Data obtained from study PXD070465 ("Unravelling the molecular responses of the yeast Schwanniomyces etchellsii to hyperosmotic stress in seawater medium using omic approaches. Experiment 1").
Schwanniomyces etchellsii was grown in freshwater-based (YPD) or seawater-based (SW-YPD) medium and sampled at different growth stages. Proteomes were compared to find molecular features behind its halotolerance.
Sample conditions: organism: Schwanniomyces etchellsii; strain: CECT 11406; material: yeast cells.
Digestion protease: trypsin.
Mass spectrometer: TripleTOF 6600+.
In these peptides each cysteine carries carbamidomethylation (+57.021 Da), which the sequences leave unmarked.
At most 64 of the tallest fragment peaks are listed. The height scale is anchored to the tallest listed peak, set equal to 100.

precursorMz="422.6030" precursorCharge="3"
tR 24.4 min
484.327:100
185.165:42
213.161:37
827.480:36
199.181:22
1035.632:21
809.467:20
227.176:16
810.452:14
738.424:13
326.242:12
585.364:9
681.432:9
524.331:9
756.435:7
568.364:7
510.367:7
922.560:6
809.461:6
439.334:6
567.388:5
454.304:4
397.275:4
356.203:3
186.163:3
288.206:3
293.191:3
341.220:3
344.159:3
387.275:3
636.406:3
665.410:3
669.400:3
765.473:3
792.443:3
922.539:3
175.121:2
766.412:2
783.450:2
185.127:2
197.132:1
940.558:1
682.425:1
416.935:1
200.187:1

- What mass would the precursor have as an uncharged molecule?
  Result 1264.787 Da; calc: (m/z − 1.00728) × 3.

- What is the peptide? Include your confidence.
  LVIIAGNTPVLR (99%)

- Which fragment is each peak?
  175.121 → y1
288.206 → y2
387.275 → y3
484.327 → y4
585.364 → y5
293.191 → y5²⁺
756.435 → y7
827.480 → y8
940.558 → y9
213.161 → b2
326.242 → b3
439.334 → b4
510.367 → b5
567.388 → b6
681.432 → b7
738.424 → y7-H2O
809.461 → y8-H2O
810.452 → y8-NH3
922.539 → y9-H2O
1035.632 → y10-H2O
185.165 → a2
416.935 → prec-NH3³⁺
185.127 → internal-IA
199.181 → internal-II-CO
227.176 → internal-II
344.159 → internal-AGNT

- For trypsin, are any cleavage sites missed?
  None were missed.

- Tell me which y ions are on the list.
  y1, y2, y3, y4, y5, y7, y8 and y9.

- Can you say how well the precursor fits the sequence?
  By calculation the m/z is 422.6028, which means an error of +0.4 ppm.

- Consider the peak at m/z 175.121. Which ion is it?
  The m/z 175.121 peak is y1, meaning the last residue (R), charge 1+.